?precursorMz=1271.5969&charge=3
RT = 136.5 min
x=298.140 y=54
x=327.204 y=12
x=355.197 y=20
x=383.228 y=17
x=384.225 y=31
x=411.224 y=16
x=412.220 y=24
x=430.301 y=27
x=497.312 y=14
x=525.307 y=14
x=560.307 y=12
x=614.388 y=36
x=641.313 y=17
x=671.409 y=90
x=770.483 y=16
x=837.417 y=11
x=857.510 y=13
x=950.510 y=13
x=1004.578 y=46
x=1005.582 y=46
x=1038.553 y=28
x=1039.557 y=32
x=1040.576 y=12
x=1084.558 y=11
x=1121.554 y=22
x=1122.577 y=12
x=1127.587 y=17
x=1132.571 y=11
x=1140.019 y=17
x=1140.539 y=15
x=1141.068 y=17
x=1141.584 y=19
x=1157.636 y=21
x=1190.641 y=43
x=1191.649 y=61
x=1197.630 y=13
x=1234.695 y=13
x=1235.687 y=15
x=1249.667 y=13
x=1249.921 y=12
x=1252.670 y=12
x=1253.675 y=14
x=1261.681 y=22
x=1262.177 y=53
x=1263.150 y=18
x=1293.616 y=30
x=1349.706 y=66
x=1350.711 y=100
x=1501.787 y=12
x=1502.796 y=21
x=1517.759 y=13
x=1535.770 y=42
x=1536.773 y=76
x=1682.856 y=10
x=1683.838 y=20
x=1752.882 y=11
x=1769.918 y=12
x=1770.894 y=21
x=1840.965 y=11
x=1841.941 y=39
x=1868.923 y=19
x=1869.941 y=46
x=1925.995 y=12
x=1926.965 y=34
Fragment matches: 1293.616 y12; 1121.554 y10; 1140.019 b18(2+); 950.510 y8; 1517.759 y14-NH3; 560.307 y5; 837.417 y7
Proposed peptides:
1) (ac)-SYKEEQLTEFRDGFMLFDQIGDGNINYDQIGK | 50%
2) SYK(ac)EEQLTEFRDGFMLFDQIGDGNINYDQIGK | 5%
Neutral mass: 3811.769 Da

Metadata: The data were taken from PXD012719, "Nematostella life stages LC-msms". Organism of origin: Nematostella vectensis. Digested with trypsin. Fragmentation was carried out by HCD, with Q Exactive as the instrument.